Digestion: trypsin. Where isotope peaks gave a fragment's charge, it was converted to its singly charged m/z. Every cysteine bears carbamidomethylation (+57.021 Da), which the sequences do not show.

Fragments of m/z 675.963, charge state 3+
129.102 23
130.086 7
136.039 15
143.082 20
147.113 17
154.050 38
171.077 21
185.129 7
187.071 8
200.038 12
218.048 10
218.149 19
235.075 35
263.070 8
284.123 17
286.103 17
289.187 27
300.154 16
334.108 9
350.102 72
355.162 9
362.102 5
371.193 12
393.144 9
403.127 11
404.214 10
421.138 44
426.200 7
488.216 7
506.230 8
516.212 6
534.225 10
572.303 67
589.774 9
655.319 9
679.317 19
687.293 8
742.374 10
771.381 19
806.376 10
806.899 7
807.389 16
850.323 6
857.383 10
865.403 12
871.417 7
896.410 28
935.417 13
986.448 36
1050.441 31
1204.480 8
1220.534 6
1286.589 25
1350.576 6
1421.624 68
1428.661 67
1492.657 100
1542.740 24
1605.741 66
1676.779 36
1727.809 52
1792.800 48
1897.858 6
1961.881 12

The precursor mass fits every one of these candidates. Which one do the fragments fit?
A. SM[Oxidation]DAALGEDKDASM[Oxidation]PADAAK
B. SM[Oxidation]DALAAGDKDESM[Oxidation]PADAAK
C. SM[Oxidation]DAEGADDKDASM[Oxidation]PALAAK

B, peptide SM[Oxidation]DALAAGDKDESM[Oxidation]PADAAK.

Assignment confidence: 99%
Fragment assignments:
129.102: y1-H2O
130.086: y1-NH3
143.082: int. AA
147.113: y1
171.077: b2-CH4SO
185.129: int. AL
187.071: int. DA
218.149: y2
235.075: b2
263.070: int. M[Oxidation]D
284.123: int. PAD
286.103: b3-CH4SO
289.187: y3
300.154: int. DAL
334.108: int. M[Oxidation]DA
350.102: b3
355.162: int. PADA
371.193: int. DALA
393.144: a4
403.127: b4-H2O
404.214: y4
421.138: b4
426.200: int. PADAA
506.230: a5
516.212: b5-H2O
534.225: b5
572.303: y6
589.774: y11^2+
742.374: y8-CH4SO
806.376: y8
871.417: y9-CH4SO
896.410: y18^2+
935.417: y9
986.448: y10-CH4SO
1050.441: y10
1286.589: y13-CH4SO
1350.576: y13
1421.624: y14
1428.661: y15-CH4SO
1492.657: y15
1605.741: y16
1676.779: y17
1727.809: y18-CH4SO